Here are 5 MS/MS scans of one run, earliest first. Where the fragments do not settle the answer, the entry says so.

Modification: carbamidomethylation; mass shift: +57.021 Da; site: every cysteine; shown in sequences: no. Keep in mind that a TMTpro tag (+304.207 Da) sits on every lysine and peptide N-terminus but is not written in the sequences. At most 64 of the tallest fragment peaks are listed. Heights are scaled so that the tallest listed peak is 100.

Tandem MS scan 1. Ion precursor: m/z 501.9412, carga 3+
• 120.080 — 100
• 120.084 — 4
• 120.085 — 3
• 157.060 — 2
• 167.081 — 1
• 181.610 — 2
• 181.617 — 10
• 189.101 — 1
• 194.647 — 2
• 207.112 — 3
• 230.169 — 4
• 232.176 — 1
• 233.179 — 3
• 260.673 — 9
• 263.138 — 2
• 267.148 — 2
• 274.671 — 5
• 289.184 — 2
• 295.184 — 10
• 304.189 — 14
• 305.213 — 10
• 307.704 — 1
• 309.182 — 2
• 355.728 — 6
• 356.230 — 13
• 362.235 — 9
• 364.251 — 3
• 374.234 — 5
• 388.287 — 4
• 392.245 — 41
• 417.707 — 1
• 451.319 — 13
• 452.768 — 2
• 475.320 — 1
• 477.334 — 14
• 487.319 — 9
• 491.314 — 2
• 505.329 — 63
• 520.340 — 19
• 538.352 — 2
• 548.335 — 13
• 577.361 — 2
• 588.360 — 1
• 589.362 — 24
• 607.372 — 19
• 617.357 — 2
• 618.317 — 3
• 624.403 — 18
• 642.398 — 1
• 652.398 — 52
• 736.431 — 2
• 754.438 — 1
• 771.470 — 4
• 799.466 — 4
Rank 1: SLFFSS[+79.9663]K (98%)
Molecular formula: C55[13C]14H109N10[15N]4O20P; Calculated monoisotopic mass: 1502.8031 Da; Error: -0.9 ppm; Cleavages seen: 6 of 6; Protein match: Rho GTPase-activating protein 29 (ARHGAP29, Q52LW3); Residues whose order the peaks leave open: none
Peak identities:
• 120.080 — 100 <imm F>
• 120.084 — 4 <?>
• 120.085 — 3 <?>
• 157.060 — 2 <?>
• 167.081 — 1 <?>
• 181.610 — 2 <?>
• 181.617 — 10 <?>
• 189.101 — 1 <?>
• 194.647 — 2 <?>
• 207.112 — 3 <?>
• 230.169 — 4 <?>
• 232.176 — 1 <?>
• 233.179 — 3 <?>
• 260.673 — 9 <y2-H3PO4++>
• 263.138 — 2 <?>
• 267.148 — 2 <?>
• 274.671 — 5 <?>
• 289.184 — 2 <?>
• 295.184 — 10 <?>
• 304.189 — 14 <y3-H3PO4++>
• 305.213 — 10 <tag ion>
• 307.704 — 1 <?>
• 309.182 — 2 <?>
• 355.728 — 6 <?>
• 356.230 — 13 <?>
• 362.235 — 9 <?>
• 364.251 — 3 <a1>
• 374.234 — 5 <?>
• 388.287 — 4 <?>
• 392.245 — 41 <b1>
• 417.707 — 1 <y4-H2O++>
• 451.319 — 13 <y1>
• 452.768 — 2 <?>
• 475.320 — 1 <?>
• 477.334 — 14 <a2>
• 487.319 — 9 <b2-H2O>
• 491.314 — 2 <?>
• 505.329 — 63 <b2>
• 520.340 — 19 <y2-H3PO4>
• 538.352 — 2 <?>
• 548.335 — 13 <?>
• 577.361 — 2 <?>
• 588.360 — 1 <?>
• 589.362 — 24 <?>
• 607.372 — 19 <y3-H3PO4>
• 617.357 — 2 <?>
• 618.317 — 3 <y2>
• 624.403 — 18 <a3>
• 642.398 — 1 <?>
• 652.398 — 52 <b3>
• 736.431 — 2 <?>
• 754.438 — 1 <y4-H3PO4>
• 771.470 — 4 <a4>
• 799.466 — 4 <b4>

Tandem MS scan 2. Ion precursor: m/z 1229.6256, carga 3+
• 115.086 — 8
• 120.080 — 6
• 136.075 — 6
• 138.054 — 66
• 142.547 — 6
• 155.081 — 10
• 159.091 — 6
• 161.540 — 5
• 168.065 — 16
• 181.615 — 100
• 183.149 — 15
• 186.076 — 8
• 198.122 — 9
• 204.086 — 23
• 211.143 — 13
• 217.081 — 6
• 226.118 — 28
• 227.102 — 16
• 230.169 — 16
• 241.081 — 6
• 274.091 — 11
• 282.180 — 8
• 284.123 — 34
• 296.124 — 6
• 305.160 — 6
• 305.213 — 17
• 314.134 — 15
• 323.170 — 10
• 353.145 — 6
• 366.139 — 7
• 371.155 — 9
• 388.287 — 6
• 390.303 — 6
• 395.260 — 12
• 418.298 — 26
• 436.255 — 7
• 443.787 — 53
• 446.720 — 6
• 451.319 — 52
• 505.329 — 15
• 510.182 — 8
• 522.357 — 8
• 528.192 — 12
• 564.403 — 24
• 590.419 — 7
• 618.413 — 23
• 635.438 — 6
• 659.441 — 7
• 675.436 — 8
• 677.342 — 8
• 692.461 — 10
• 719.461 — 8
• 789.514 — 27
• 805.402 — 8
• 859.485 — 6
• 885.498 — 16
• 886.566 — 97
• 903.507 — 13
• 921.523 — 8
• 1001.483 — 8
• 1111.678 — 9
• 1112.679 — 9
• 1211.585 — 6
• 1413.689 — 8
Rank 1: LSLTS[+79.9663]DPEEGDPLALGPESPGEPQPPQLK (75%) or LSLTSDPEEGDPLALGPES[+79.9663]PGEPQPPQLK (15%)
Protein match: FK506-binding protein 15 (FKBP15, Q5T1M5)
Peak identities, taking the likeliest candidate:
• 115.086 — 8 <?>
• 120.080 — 6 <?>
• 136.075 — 6 <?>
• 138.054 — 66 <?>
• 142.547 — 6 <?>
• 155.081 — 10 <?>
• 159.091 — 6 <?>
• 161.540 — 5 <?>
• 168.065 — 16 <?>
• 181.615 — 100 <?>
• 183.149 — 15 <?>
• 186.076 — 8 <?>
• 198.122 — 9 <?>
• 204.086 — 23 <?>
• 211.143 — 13 <?>
• 217.081 — 6 <?>
• 226.118 — 28 <?>
• 227.102 — 16 <?>
• 230.169 — 16 <?>
• 241.081 — 6 <?>
• 274.091 — 11 <?>
• 282.180 — 8 <PLA internal>
• 284.123 — 34 <GPE internal>
• 296.124 — 6 <PES-H2O internal>
• 305.160 — 6 <?>
• 305.213 — 17 <tag ion>
• 314.134 — 15 <PES internal>
• 323.170 — 10 <PQP internal>
• 353.145 — 6 <?>
• 366.139 — 7 <?>
• 371.155 — 9 <GPES internal>
• 388.287 — 6 <?>
• 390.303 — 6 <a1>
• 395.260 — 12 <y4++>
• 418.298 — 26 <b1>
• 436.255 — 7 <PPQL internal>
• 443.787 — 53 <y5++>
• 446.720 — 6 <?>
• 451.319 — 52 <y1>
• 505.329 — 15 <b2>
• 510.182 — 8 <?>
• 522.357 — 8 <?>
• 528.192 — 12 <PEEGD internal>
• 564.403 — 24 <y2>
• 590.419 — 7 <a3>
• 618.413 — 23 <b3>
• 635.438 — 6 <?>
• 659.441 — 7 <?>
• 675.436 — 8 <y3-NH3>
• 677.342 — 8 <?>
• 692.461 — 10 <y3>
• 719.461 — 8 <b4>
• 789.514 — 27 <y4>
• 805.402 — 8 <?>
• 859.485 — 6 <?>
• 885.498 — 16 <?>
• 886.566 — 97 <y5>
• 903.507 — 13 <b6-H3PO4>
• 921.523 — 8 <?>
• 1001.483 — 8 <b6>
• 1111.678 — 9 <y7>
• 1112.679 — 9 <y7 iso1>
• 1211.585 — 6 <?>
• 1413.689 — 8 <?>

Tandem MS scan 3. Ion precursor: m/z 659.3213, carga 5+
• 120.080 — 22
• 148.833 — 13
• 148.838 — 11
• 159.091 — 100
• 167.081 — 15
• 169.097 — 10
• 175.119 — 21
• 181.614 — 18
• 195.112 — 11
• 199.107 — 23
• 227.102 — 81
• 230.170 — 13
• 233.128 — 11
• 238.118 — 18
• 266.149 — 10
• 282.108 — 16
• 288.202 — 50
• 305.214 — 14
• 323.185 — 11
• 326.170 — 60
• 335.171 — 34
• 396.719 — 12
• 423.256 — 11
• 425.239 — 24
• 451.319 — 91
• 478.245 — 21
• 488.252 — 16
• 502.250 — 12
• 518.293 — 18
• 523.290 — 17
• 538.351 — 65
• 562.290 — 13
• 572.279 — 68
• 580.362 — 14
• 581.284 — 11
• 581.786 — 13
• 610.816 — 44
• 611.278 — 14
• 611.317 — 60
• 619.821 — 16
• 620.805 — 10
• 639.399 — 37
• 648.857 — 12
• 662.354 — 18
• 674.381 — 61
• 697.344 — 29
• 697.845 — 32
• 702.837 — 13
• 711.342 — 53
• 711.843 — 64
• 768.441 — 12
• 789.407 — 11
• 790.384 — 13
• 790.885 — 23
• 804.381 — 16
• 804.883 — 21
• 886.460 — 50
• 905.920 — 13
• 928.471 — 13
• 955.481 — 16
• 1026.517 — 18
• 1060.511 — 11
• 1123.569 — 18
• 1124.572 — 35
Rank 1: RDS[+79.9663]FIGTPYWMAPEVVMCETSK (98%)
Molecular formula: C131[13C]14H225N30[15N]4O44PS3; Calculated monoisotopic mass: 3291.5665 Da; Error: +1.1 ppm; Cleavages seen: 10 of 21; Protein match: STE20-like serine/threonine-protein kinase (SLK, Q9H2G2); Residues whose order the peaks leave open: R1-I5, P8-Y9, M11-M17
Peak identities:
• 120.080 — 22 <imm F>
• 148.833 — 13 <?>
• 148.838 — 11 <?>
• 159.091 — 100 <imm W>
• 167.081 — 15 <?>
• 169.097 — 10 <?>
• 175.119 — 21 <?>
• 181.614 — 18 <?>
• 195.112 — 11 <?>
• 199.107 — 23 <?>
• 227.102 — 81 <?>
• 230.170 — 13 <?>
• 233.128 — 11 <?>
• 238.118 — 18 <?>
• 266.149 — 10 <?>
• 282.108 — 16 <?>
• 288.202 — 50 <?>
• 305.214 — 14 <tag ion>
• 323.185 — 11 <b3-H3PO4++>
• 326.170 — 60 <PEV internal>
• 335.171 — 34 <?>
• 396.719 — 12 <b4-H3PO4++>
• 423.256 — 11 <?>
• 425.239 — 24 <PEVV internal>
• 451.319 — 91 <y1>
• 478.245 — 21 <?>
• 488.252 — 16 <?>
• 502.250 — 12 <b5++>
• 518.293 — 18 <?>
• 523.290 — 17 <?>
• 538.351 — 65 <y2>
• 562.290 — 13 <?>
• 572.279 — 68 <b7-H2O++>
• 580.362 — 14 <?>
• 581.284 — 11 <b7++>
• 581.786 — 13 <b7++ iso1>
• 610.816 — 44 <?>
• 611.278 — 14 <?>
• 611.317 — 60 <?>
• 619.821 — 16 <?>
• 620.805 — 10 <b8-H2O++>
• 639.399 — 37 <y3>
• 648.857 — 12 <?>
• 662.354 — 18 <b9-H3PO4++>
• 674.381 — 61 <?>
• 697.344 — 29 <?>
• 697.845 — 32 <?>
• 702.837 — 13 <?>
• 711.342 — 53 <b9++>
• 711.843 — 64 <b9++ iso1>
• 768.441 — 12 <y4>
• 789.407 — 11 <?>
• 790.384 — 13 <?>
• 790.885 — 23 <?>
• 804.381 — 16 <b10++>
• 804.883 — 21 <b10++ iso1>
• 886.460 — 50 <?>
• 905.920 — 13 <?>
• 928.471 — 13 <y5>
• 955.481 — 16 <?>
• 1026.517 — 18 <?>
• 1060.511 — 11 <b6>
• 1123.569 — 18 <?>
• 1124.572 — 35 <?>

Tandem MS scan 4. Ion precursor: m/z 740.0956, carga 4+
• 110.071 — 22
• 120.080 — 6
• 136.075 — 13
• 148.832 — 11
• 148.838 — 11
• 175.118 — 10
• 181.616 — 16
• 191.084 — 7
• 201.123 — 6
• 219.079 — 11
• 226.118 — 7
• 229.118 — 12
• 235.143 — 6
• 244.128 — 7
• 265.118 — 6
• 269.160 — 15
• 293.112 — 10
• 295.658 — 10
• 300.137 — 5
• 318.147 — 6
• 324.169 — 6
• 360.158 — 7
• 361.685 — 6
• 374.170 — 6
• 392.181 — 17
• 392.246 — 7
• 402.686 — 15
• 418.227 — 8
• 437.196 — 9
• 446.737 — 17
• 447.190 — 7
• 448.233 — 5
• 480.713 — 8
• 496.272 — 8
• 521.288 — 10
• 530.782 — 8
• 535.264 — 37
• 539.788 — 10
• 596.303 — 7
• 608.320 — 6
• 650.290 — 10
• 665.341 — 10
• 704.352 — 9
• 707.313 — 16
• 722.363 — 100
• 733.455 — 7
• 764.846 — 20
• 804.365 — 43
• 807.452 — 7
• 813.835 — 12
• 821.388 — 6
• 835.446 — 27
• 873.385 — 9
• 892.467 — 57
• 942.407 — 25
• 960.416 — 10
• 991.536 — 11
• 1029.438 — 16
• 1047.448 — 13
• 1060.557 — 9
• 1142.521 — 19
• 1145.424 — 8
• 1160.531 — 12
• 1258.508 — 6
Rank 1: SESGGLGVSMVEYVLSSS[+79.9663]PGDSCLR (99%)
Molecular formula: C114[13C]7H199N30[15N]2O47PS2; Calculated monoisotopic mass: 2956.3520 Da; Error: +0.4 ppm; Cleavages seen: 16 of 24; Protein match: Pumilio homolog 1 (PUM1, Q14671); Residues whose order the peaks leave open: S9-V14, S16-S18, C23-L24
Peak identities:
• 110.071 — 22 <?>
• 120.080 — 6 <?>
• 136.075 — 13 <imm Y>
• 148.832 — 11 <?>
• 148.838 — 11 <?>
• 175.118 — 10 <y1>
• 181.616 — 16 <?>
• 191.084 — 7 <SM-CO internal>
• 201.123 — 6 <LS internal>
• 219.079 — 11 <SM internal>
• 226.118 — 7 <GVS-H2O internal>
• 229.118 — 12 <VE internal>
• 235.143 — 6 <?>
• 244.128 — 7 <GVS internal>
• 265.118 — 6 <EY-CO internal>
• 269.160 — 15 <?>
• 293.112 — 10 <EY internal>
• 295.658 — 10 <?>
• 300.137 — 5 <VSM-H2O internal>
• 318.147 — 6 <VSM internal>
• 324.169 — 6 <?>
• 360.158 — 7 <MVE internal>
• 361.685 — 6 <?>
• 374.170 — 6 <VEY-H2O internal>
• 392.181 — 17 <VEY internal>
• 392.246 — 7 <b1>
• 402.686 — 15 <y7++>
• 418.227 — 8 <?>
• 437.196 — 9 <y8-H3PO4++>
• 446.737 — 17 <?>
• 447.190 — 7 <SMVE internal>
• 448.233 — 5 <y3>
• 480.713 — 8 <y9-H3PO4++>
• 496.272 — 8 <?>
• 521.288 — 10 <b2>
• 530.782 — 8 <?>
• 535.264 — 37 <y4>
• 539.788 — 10 <?>
• 596.303 — 7 <?>
• 608.320 — 6 <b3>
• 650.290 — 10 <y5>
• 665.341 — 10 <b4>
• 704.352 — 9 <b5-H2O>
• 707.313 — 16 <y6>
• 722.363 — 100 <b5>
• 733.455 — 7 <?>
• 764.846 — 20 <?>
• 804.365 — 43 <y7>
• 807.452 — 7 <a6>
• 813.835 — 12 <?>
• 821.388 — 6 <?>
• 835.446 — 27 <b6>
• 873.385 — 9 <y8-H3PO4>
• 892.467 — 57 <b7>
• 942.407 — 25 <?>
• 960.416 — 10 <y9-H3PO4>
• 991.536 — 11 <b8>
• 1029.438 — 16 <?>
• 1047.448 — 13 <y10-H3PO4>
• 1060.557 — 9 <b9-H2O>
• 1142.521 — 19 <?>
• 1145.424 — 8 <y10>
• 1160.531 — 12 <y11-H3PO4>
• 1258.508 — 6 <y11>

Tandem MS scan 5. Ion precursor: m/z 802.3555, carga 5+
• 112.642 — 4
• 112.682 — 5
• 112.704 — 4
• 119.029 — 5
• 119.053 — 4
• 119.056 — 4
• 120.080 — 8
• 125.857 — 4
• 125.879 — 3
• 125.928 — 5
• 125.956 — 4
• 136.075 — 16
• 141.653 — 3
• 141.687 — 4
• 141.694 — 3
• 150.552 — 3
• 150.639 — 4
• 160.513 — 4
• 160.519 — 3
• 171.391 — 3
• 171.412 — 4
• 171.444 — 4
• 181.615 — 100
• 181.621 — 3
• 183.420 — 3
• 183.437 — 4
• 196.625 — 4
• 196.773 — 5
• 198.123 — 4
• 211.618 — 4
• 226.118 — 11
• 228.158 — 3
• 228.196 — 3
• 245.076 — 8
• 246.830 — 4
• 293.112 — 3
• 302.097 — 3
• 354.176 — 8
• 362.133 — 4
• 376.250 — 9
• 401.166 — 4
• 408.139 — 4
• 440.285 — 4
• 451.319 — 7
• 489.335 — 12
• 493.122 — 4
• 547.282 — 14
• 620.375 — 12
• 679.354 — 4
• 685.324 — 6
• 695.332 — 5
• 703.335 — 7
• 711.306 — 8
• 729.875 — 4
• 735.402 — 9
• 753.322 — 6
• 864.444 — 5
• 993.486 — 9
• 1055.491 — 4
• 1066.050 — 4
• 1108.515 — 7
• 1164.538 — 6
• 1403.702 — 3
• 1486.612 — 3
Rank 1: ALMDEEDM[+15.9949]DDVVDADEYLIPQQGFFSS[+79.9663]PSTSR (70%) or ALMDEEDM[+15.9949]DDVVDADEYLIPQQGFFS[+79.9663]SPSTSR (15%)
Protein match: Epidermal growth factor receptor (EGFR, P00533)
Peak identities, taking the likeliest candidate:
• 112.642 — 4 <?>
• 112.682 — 5 <?>
• 112.704 — 4 <?>
• 119.029 — 5 <?>
• 119.053 — 4 <?>
• 119.056 — 4 <?>
• 120.080 — 8 <imm F>
• 125.857 — 4 <?>
• 125.879 — 3 <?>
• 125.928 — 5 <?>
• 125.956 — 4 <?>
• 136.075 — 16 <imm Y>
• 141.653 — 3 <?>
• 141.687 — 4 <?>
• 141.694 — 3 <?>
• 150.552 — 3 <?>
• 150.639 — 4 <?>
• 160.513 — 4 <?>
• 160.519 — 3 <?>
• 171.391 — 3 <?>
• 171.412 — 4 <?>
• 171.444 — 4 <?>
• 181.615 — 100 <?>
• 181.621 — 3 <?>
• 183.420 — 3 <?>
• 183.437 — 4 <?>
• 196.625 — 4 <?>
• 196.773 — 5 <?>
• 198.123 — 4 <?>
• 211.618 — 4 <?>
• 226.118 — 11 <?>
• 228.158 — 3 <?>
• 228.196 — 3 <?>
• 245.076 — 8 <?>
• 246.830 — 4 <?>
• 293.112 — 3 <?>
• 302.097 — 3 <DAD internal>
• 354.176 — 8 <PQQ internal>
• 362.133 — 4 <?>
• 376.250 — 9 <b1>
• 401.166 — 4 <VDAD internal>
• 408.139 — 4 <DEY internal>
• 440.285 — 4 <?>
• 451.319 — 7 <?>
• 489.335 — 12 <b2>
• 493.122 — 4 <DM[+15.9949]DD internal>
• 547.282 — 14 <y5>
• 620.375 — 12 <b3>
• 679.354 — 4 <?>
• 685.324 — 6 <?>
• 695.332 — 5 <?>
• 703.335 — 7 <y7-H3PO4>
• 711.306 — 8 <?>
• 729.875 — 4 <?>
• 735.402 — 9 <b4>
• 753.322 — 6 <y13++>
• 864.444 — 5 <b5>
• 993.486 — 9 <b6>
• 1055.491 — 4 <?>
• 1066.050 — 4 <?>
• 1108.515 — 7 <b7>
• 1164.538 — 6 <?>
• 1403.702 — 3 <?>
• 1486.612 — 3 <?>

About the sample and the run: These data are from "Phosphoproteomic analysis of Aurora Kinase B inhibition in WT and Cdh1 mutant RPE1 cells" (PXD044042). The sample was taken from Homo sapiens. Urea lysis, reduction/alkylation, LysC/trypsin digestion, TMT16 labelling, pooling, Fe-NTA phosphopeptide enrichment, StageTip desalting; hrMS2 on Orbitrap Eclipse (flow-through fractionated by basic reverse phase for RTS-SPS-MS3). Recorded for this sample: strain: RPE1; material: cells; tmt mix: wild type and Cdh1 mutant, barasertib and untreated. Proteins were digested with trypsin. The instrument was Orbitrap Eclipse, and the fragmentation method was HCD.